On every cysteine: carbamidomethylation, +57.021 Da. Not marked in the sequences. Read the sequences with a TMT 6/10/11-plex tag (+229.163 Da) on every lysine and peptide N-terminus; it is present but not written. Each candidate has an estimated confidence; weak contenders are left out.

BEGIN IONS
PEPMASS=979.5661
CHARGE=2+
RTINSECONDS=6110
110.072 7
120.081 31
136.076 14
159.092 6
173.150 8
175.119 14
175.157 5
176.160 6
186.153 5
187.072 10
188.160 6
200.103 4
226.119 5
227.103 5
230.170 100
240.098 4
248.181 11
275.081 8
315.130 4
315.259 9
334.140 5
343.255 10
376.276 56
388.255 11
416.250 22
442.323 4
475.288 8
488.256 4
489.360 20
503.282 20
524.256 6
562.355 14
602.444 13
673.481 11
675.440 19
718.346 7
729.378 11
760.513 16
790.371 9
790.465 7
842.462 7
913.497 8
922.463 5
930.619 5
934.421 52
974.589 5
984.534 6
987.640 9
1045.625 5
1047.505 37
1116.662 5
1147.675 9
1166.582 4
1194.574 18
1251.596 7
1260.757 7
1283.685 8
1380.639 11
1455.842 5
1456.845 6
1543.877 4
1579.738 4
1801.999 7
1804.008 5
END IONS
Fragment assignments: y1 +K (376.276); y2 +W (562.355); y3 +L (675.440); y4 +D (790.465); y6 +AL (974.589); y7 +A (1045.625); y8 +A (1116.662); y11 +PEL (1455.842); b1 +W (416.250); b2 +S (503.282); b4 +PE (729.378); b5 +L (842.462); b6 +A (913.497); b7 +A (984.534); b10 +ALD (1283.685); a1 (388.255); a2 (475.288); imm W (159.092); cleaved tag (230.170); y11 iso1 (1456.845)
Candidate peptides:
#1 WSPELAAALDLWK	99%
Modifications: only the fixed ones | Error: +5.0 ppm | Matched intensity: 42% | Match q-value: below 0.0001 | Source protein: Ribulose bisphosphate carboxylase large chain (cbbL, Q31NB3) | Residues: 448-460 | Taxon: Synechococcus elongatus | Neutral mass: 1957.118 Da
Likely interfering peptide: EETETDLFGEQAVLCGGLSALIK (3+, m/z 980.19): b2 (488.256); y2 (489.360); y3 (602.444); y4 (673.481); b4 (718.346); y5 (760.513); y7 (930.619); b6 (934.421); y8 (987.640); b7 (1047.505); y9 (1147.675); b8 (1194.574); b9 (1251.596); y10 (1260.757); b10 (1380.639); b12 (1579.738)

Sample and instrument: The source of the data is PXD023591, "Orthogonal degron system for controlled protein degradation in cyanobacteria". Organism: Synechococcus elongatus PCC 7942 = FACHB-805. Experimental condition: strain: PCC 7942; method: TMT labelling, nanoLC-MS/MS Q Exactive HF-X, HCD DDA; mixed conditions: uninduced, 2 h induced, 4 h induced degron system (3 replicates each). Digestion of the proteins employed trypsin.